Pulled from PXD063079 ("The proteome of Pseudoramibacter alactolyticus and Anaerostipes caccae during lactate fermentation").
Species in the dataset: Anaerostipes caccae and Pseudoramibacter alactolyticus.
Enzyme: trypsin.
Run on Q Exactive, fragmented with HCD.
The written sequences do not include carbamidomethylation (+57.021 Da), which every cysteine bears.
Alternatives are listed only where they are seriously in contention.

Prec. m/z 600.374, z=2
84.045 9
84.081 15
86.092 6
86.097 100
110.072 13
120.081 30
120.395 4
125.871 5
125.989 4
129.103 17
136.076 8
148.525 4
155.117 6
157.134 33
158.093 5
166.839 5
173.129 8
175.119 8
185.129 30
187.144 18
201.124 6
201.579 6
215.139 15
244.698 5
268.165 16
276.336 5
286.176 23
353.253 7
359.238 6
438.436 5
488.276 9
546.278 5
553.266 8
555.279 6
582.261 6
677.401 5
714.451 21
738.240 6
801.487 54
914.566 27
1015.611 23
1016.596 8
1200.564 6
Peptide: ALTLSLIEAIR
How sure: high
PTMs: none
Formula: C54H98N14O16
Matched intensity: 66%
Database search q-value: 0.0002
Protein: NADPH-dependent butanol dehydrogenase (adh, B0ME48)
Location: 315-325
Organism: Anaerostipes caccae
Annotation:
immonium E-18	84.045
immonium L/I	86.097
a2	157.134
y1-17	158.093
internal LS-28	173.129
y1	175.119
b2	185.129
internal LT-28	187.144
internal LS	201.124
internal LT	215.139
b3-18	268.165
b3	286.176
y3	359.238
y6	714.451
y7	801.487
y8	914.566
y9	1015.611